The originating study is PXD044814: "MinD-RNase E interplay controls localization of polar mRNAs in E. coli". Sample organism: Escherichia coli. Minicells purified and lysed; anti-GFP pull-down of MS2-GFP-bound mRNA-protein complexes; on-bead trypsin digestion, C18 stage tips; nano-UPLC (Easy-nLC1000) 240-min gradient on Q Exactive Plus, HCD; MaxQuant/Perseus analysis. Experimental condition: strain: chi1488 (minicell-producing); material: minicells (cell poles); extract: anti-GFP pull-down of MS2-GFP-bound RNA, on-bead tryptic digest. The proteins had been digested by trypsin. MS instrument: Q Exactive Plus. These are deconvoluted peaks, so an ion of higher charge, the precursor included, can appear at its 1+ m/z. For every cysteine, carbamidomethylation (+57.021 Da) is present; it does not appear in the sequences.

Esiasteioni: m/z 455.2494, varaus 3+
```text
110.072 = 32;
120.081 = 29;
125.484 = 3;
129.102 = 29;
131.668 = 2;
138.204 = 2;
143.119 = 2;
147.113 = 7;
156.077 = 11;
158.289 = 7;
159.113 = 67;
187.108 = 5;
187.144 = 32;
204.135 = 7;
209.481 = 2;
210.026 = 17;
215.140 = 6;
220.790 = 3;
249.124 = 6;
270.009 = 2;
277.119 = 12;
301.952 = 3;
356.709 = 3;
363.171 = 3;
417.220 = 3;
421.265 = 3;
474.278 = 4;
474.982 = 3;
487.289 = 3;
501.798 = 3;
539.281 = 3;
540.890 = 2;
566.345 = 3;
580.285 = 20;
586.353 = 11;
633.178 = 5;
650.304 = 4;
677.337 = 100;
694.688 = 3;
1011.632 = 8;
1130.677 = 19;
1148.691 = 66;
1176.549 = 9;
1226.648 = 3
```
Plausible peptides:
  SKGLTVTPYQNR (fairly confident, 90%)
PTMs: none
Formula: C59H98N18O19
Calculated monoisotopic mass: 1362.7256 Da
Precursor error: +0.6 ppm
Species: Escherichia coli
Precursor neutral mass: 1362.726 Da
Stretches of unproven order: S1-T5, Q10-R12
Assignments: 677.337: y5; 580.285: y4; 586.353: b6; 417.220: y3; 487.289: b5